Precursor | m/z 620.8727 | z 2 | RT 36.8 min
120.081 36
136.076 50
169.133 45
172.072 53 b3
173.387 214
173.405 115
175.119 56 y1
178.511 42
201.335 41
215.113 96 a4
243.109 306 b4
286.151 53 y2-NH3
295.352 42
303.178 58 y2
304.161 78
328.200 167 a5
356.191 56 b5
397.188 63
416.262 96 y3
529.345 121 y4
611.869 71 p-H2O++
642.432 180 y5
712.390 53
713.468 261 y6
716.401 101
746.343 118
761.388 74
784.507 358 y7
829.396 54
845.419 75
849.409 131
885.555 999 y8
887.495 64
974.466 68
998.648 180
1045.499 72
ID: GGGAITAALLLQR, very high, 99%
Calculated monoisotopic mass: 1239.7299 Da
Explained intensity: 63%
Bonds covered: 10 of 12
Source protein: Probable cytosol aminopeptidase (pepA, A0A0D8FY16)
Position in protein: 396-408
Protein's organism: Ferrimicrobium acidiphilum

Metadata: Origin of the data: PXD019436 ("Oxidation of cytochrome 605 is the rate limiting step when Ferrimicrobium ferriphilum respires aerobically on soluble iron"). Organism of origin: Ferrimicrobium acidiphilum DSM 19497. The sample: run type: fraction series; strain: DSM 19497; material: cells; fraction: basic reverse phase fraction 05. Enzymatic digestion was performed using trypsin. Acquisition details: instrument Orbitrap Fusion, fragmentation HCD.